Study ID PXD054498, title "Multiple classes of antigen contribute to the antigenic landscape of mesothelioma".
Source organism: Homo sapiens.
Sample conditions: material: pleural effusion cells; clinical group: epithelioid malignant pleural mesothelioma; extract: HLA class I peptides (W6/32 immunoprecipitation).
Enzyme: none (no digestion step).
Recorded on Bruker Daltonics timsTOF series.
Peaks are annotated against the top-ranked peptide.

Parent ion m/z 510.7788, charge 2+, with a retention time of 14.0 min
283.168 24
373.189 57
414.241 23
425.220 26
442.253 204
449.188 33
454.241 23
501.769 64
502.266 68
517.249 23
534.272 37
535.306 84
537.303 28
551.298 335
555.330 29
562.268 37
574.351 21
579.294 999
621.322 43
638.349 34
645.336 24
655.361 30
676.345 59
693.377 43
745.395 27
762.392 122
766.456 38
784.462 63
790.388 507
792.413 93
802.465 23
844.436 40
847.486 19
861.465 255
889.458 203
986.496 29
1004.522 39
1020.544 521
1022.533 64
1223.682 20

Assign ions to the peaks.
454.24 (y8 2+); 579.29 (b5); 676.35 (b6); 790.39 (b7); 889.46 (b8); 562.27 (b5-NH3); 551.30 (a5); 762.39 (a7); 861.47 (a8); 501.77 (precursor-H2O 2+); 502.27 (precursor-NH3 2+); 1020.54 (precursor)

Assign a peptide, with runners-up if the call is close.
* LRDGHPNVL (confidence 99%)